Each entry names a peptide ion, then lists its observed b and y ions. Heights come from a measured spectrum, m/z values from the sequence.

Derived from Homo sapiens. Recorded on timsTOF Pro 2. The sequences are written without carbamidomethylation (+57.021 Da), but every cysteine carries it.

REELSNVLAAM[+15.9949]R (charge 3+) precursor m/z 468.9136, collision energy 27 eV
> 1012.542 20 b9
> 941.505 23 b8
> 877.456 15 y8
> 828.421 24 b7
> 790.424 6 y7
> 729.353 100 b6
> 676.381 17 y6
> 615.310 27 b5
> 577.313 49 y5
> 528.278 51 b4
> 464.229 40 y4
> 415.194 27 b3
> 393.191 8 y3
> 365.180 29 b6²⁺
> 286.151 24 b2

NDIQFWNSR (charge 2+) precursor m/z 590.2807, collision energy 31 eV
> 1065.511 15 y8
> 950.484 54 y7
> 837.400 83 y6
> 709.342 51 y5
> 618.288 76 b5
> 562.273 90 y4
> 343.161 100 b3
> 262.151 77 y2
> 230.077 97 b2

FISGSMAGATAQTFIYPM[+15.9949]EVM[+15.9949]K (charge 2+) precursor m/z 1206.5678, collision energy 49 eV
> 1590.754 100 y13
> 1418.669 57 y11
> 1189.563 87 y9
> 929.411 84 y7
> 766.347 66 y6
> 694.323 92 b7

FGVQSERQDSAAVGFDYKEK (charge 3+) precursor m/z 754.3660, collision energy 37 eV
> 1276.592 54 b12
> 1134.517 14 b10
> 1056.536 60 y9
> 929.424 100 b17²⁺
> 886.430 56 y7
> 829.409 84 y6
> 567.762 93 b10²⁺
> 567.314 33 y4
> 524.246 98 b9²⁺

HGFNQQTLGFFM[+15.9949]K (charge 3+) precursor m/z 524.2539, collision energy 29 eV
> 1130.538 58 b10
> 987.497 48 y8
> 859.438 31 y7
> 758.391 43 y6
> 712.316 70 b6
> 645.307 56 y5
> 588.285 53 y4
> 584.258 76 b5
> 456.199 61 b4
> 441.217 71 y3
> 407.186 100 b7²⁺
> 292.632 71 b5²⁺

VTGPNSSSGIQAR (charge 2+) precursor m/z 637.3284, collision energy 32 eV
> 1028.501 38 b11
> 1016.512 41 y10
> 805.416 50 y8
> 787.358 24 b9
> 718.384 100 y7
> 556.273 6 b6

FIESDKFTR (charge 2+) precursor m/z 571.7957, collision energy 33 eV
> 995.516 12 y8
> 882.432 43 y7
> 753.389 100 y6
> 666.357 20 y5
> 551.330 30 y4
> 423.235 82 y3
> 390.202 33 b3
> 261.160 39 b2

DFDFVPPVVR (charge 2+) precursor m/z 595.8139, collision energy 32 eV
> 928.525 62 y8
> 813.498 65 y7
> 666.430 62 y6
> 624.266 63 b5
> 567.361 96 y5
> 525.198 99 b4
> 378.130 71 b3
> 263.103 100 b2